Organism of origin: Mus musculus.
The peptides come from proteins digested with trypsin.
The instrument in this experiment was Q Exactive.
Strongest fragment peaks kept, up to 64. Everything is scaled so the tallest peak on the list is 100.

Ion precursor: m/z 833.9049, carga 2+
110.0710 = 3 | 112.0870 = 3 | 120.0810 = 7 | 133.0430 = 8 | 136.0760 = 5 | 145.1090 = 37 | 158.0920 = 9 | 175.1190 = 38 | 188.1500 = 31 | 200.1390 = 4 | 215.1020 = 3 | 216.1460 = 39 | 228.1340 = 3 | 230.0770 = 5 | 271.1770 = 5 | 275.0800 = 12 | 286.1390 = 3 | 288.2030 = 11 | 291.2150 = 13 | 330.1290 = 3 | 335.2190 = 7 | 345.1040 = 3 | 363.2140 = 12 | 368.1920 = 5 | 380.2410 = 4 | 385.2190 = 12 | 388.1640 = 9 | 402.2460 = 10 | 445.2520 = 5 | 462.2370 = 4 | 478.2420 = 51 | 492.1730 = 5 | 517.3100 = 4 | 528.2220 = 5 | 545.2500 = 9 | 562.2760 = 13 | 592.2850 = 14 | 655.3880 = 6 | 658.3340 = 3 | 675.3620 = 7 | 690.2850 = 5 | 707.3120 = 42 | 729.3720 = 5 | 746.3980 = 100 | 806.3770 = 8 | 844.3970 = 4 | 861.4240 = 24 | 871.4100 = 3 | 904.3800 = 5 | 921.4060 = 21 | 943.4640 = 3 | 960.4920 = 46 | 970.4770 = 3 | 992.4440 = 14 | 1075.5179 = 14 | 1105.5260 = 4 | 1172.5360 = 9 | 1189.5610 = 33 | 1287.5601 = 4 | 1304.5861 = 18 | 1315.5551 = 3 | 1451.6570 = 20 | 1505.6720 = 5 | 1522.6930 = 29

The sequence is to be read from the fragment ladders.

Since the precursor at m/z 833.9049 has charge 2+, its neutral mass is 1665.795 Da.

Series: y; read from: C-terminus; start: water plus a proton (19.018):
y1 175.1190: +156.1012 = R
y2 288.2030: +113.0840 = L/I
y3 402.2460: +114.0430 = N
y4 562.2760: +160.0300 = C(+57.02)
y5 675.3620: +113.0860 = L/I
y6 746.3980: +71.0360 = A
y7 861.4240: +115.0260 = D
y8 960.4920: +99.0680 = V
y9 1075.5179: +115.0259 = D
y10 1189.5610: +114.0431 = N
y11 1304.5861: +115.0251 = D
y12 1451.6570: +147.0709 = F
Whole peptide (MH+) minus the last y ion: 215.15 = A with the terminal +144.10

Start at 1.007 (a proton) and follow the b series from the N-terminus:
b1 216.1460: +215.1387 = A with the terminal +144.10
b2 363.2140: +147.0680 = F
b3 478.2420: +115.0280 = D
b4 592.2850: +114.0430 = N
b5 707.3120: +115.0270 = D
b6 806.3770: +99.0650 = V
b7 921.4060: +115.0290 = D
b8 992.4440: +71.0380 = A
b9 1105.5260: +113.0820 = L/I

The peptide comes out as (itraq4)-AFDNDVDALC(cam)NLR, calculated mass 1665.790 Da. The steps do not tell L from I, so the letters chosen there are not shown by the ladders.

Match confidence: 99%
Peak assignments: immonium R-17 (112.0870), immonium F (120.0810), immonium C(cam) (133.0430), tag ion (145.1090), y1-17 (158.0920), y1 (175.1190), a1 (188.1500), internal-NL-28 (200.1390), internal-DV (215.1020), b1 (216.1460), internal-NL (228.1340), internal-DN (230.0770), y2-17 (271.1770), internal-C(cam)N (275.0800), internal-VDA (286.1390), y2 (288.2030), internal-DVD (330.1290), a2 (335.2190), internal-DND (345.1040), b2 (363.2140), y3-17 (385.2190), internal-LC(cam)N (388.1640), y3 (402.2460), b3 (478.2420), internal-FDND (492.1730), y4-17 (545.2500), y4 (562.2760), b4 (592.2850), y5-17 (658.3340), y5 (675.3620), b5-17 (690.2850), b5 (707.3120), y6-17 (729.3720), y6 (746.3980), b6 (806.3770), y7-17 (844.3970), y7 (861.4240), b7-17 (904.3800), b7 (921.4060), y8-17 (943.4640), y8 (960.4920), b8 (992.4440), y9 (1075.5179), b9 (1105.5260), y10-17 (1172.5360), y10 (1189.5610), y11-17 (1287.5601), y11 (1304.5861), y12 (1451.6570)